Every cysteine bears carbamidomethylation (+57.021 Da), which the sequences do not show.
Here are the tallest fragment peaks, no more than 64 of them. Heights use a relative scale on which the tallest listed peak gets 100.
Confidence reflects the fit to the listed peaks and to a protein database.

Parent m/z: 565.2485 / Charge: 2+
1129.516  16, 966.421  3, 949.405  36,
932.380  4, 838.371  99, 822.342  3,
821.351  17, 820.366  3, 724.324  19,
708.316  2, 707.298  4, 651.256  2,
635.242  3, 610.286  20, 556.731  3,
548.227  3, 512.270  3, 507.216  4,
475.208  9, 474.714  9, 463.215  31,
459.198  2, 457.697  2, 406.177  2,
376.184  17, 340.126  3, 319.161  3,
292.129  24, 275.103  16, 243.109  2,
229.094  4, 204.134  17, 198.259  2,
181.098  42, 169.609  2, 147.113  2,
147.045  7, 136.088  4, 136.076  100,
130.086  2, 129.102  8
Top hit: YQNNFSGN(+0.98)GK
Estimated probability: 99%
Modifications: deamidation on N8
Molecular formula: C48H68N14O18
Precursor mass error: -1.0 ppm
Matched intensity: 81%
Bond coverage: 9 of 9
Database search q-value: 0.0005
Ion assignments:
1129.516  16 = n/a, 966.421  3 = y9, 949.405  36 = y9-NH3,
932.380  4 = n/a, 838.371  99 = y8, 822.342  3 = n/a,
821.351  17 = y8-NH3, 820.366  3 = y8-H2O, 724.324  19 = y7,
708.316  2 = n/a, 707.298  4 = y7-NH3, 651.256  2 = n/a,
635.242  3 = n/a, 610.286  20 = y6, 556.731  3 = p-NH3^2+,
548.227  3 = n/a, 512.270  3 = n/a, 507.216  4 = n/a,
475.208  9 = y9-NH3^2+, 474.714  9 = y9-H2O^2+, 463.215  31 = y5,
459.198  2 = n/a, 457.697  2 = n/a, 406.177  2 = b3,
376.184  17 = y4, 340.126  3 = n/a, 319.161  3 = y3,
292.129  24 = b2, 275.103  16 = b2-NH3, 243.109  2 = int QN,
229.094  4 = int NN, 204.134  17 = y2, 198.259  2 = n/a,
181.098  42 = n/a, 169.609  2 = n/a, 147.113  2 = y1,
147.045  7 = n/a, 136.088  4 = n/a, 136.076  100 = imm(Y),
130.086  2 = y1-NH3, 129.102  8 = y1-H2O

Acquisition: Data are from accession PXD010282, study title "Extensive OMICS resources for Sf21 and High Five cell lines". Organisms in this study: Spodoptera frugiperda and Trichoplusia ni. Proteins were subjected to digestion with trypsin. These are deconvoluted peaks, so an ion of higher charge, the precursor included, can appear at its 1+ m/z.